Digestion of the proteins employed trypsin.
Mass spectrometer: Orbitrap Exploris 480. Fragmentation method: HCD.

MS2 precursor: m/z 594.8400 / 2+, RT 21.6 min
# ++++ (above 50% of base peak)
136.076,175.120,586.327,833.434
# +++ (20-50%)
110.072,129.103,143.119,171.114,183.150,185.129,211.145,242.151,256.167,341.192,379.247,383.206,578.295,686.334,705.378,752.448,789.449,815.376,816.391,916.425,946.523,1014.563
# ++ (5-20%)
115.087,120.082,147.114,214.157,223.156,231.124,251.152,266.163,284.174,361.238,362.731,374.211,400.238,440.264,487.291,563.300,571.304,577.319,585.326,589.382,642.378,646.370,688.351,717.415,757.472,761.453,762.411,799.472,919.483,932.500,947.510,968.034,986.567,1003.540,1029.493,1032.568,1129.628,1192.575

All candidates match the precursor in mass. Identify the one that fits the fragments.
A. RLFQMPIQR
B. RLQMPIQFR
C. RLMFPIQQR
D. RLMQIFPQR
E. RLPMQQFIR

Choice D (RLMQIFPQR). b and y ions matched to peaks: 4 for A, 4 for B, 4 for C, 7 for D and 4 for E.

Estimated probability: 99%
Assignments:
120.082 imm. F
175.120 y(1)
383.206 y(3)-NH3
400.238 y(3)
586.327 precursor-NH3++
642.378 b(5)
761.453 a(6)
789.449 b(6)
919.483 y(7)
986.567 a(8)
1014.563 b(8)
1032.568 y(8)
Probably mixed in: KHIPIYLTEDMVGHK, charge 3, m/z 594.32; its peaks: y(1) 147.114, b(2) 266.163, y(2) 284.174, b(3) 379.247, y(4) 440.264, y(5) 571.304, b(5) 589.382, y(6) 686.334, b(6) 752.448, y(7) 815.376, y(8) 916.425, y(10) 1192.575